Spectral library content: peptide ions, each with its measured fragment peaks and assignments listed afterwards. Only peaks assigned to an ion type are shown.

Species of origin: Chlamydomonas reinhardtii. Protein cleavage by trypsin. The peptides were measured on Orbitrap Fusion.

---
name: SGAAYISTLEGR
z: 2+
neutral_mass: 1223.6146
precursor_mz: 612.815
msms:
  86.097: 9751  # imm. L/I
  136.075: 2703  # imm. Y
  145.060: 2856  # b2
  175.118: 2404  # y1
  187.071: 2146  # int. EG
  216.097: 8369  # b3
  232.140: 1609  # y2
  287.134: 2585  # b4
  662.345: 9355  # y6
  775.428: 10000  # y7
  938.483: 9019  # y8
  1009.531: 1912  # y9
Reliability: secure

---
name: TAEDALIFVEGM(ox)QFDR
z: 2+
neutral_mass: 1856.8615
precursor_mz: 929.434
msms:
  173.092: 1518  # b2
  175.118: 2334  # y1
  201.086: 852  # int. AE
  300.155: 967  # int. DAL
  316.113: 1303  # int. AED
  417.162: 1514  # b4
  470.190: 3314  # b5-18
  488.199: 3256  # b5
  583.271: 3010  # b6-18
  601.283: 3111  # b6
  705.331: 3726  # y6-64
  714.371: 928  # b7
  769.330: 4453  # y6
  834.372: 3642  # y7-64
  898.371: 3826  # y7
  933.445: 4505  # y8-64
  997.448: 4903  # y8
  1144.513: 10000  # y9
  1193.592: 7278  # y10-64
  1257.597: 5409  # y10
Reliability: secure